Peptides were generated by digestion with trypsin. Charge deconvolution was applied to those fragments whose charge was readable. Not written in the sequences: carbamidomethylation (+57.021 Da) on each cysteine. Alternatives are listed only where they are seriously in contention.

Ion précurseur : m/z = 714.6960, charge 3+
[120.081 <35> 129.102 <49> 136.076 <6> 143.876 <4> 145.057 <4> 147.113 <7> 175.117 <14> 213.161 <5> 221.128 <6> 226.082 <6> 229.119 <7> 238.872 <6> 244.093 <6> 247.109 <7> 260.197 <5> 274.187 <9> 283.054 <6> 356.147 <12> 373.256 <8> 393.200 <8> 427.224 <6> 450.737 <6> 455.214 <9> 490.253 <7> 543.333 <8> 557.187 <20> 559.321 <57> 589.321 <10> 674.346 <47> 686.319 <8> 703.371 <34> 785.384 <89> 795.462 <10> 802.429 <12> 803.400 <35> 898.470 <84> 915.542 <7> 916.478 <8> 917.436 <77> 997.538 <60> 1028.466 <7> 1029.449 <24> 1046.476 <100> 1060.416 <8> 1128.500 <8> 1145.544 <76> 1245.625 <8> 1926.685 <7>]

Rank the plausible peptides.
{"MAKPEEVLVVENEN(deam)GEVVR": 0.99}

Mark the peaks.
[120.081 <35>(none) 129.102 <49>(none) 136.076 <6>(none) 143.876 <4>(none) 145.057 <4>(none) 147.113 <7>(none) 175.117 <14>(y1) 213.161 <5>(internal VL) 221.128 <6>(none) 226.082 <6>(internal EN-H2O) 229.119 <7>(internal EV) 238.872 <6>(none) 244.093 <6>(internal EN) 247.109 <7>(none) 260.197 <5>(none) 274.187 <9>(y2) 283.054 <6>(none) 356.147 <12>(internal PEE) 373.256 <8>(y3) 393.200 <8>(b7²⁺) 427.224 <6>(none) 450.737 <6>(none) 455.214 <9>(internal PEEV) 490.253 <7>(none) 543.333 <8>(none) 557.187 <20>(none) 559.321 <57>(y5) 589.321 <10>(none) 674.346 <47>(y6) 686.319 <8>(b6) 703.371 <34>(none) 785.384 <89>(b7) 795.462 <10>(none) 802.429 <12>(none) 803.400 <35>(none) 898.470 <84>(b8) 915.542 <7>(none) 916.478 <8>(none) 917.436 <77>(y8) 997.538 <60>(b9) 1028.466 <7>(y9-H2O) 1029.449 <24>(y9-NH3) 1046.476 <100>(y9) 1060.416 <8>(none) 1128.500 <8>(none) 1145.544 <76>(y10) 1245.625 <8>(none) 1926.685 <7>(none)]

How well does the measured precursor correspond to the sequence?
The expected m/z is 714.6964, making the error -0.6 ppm.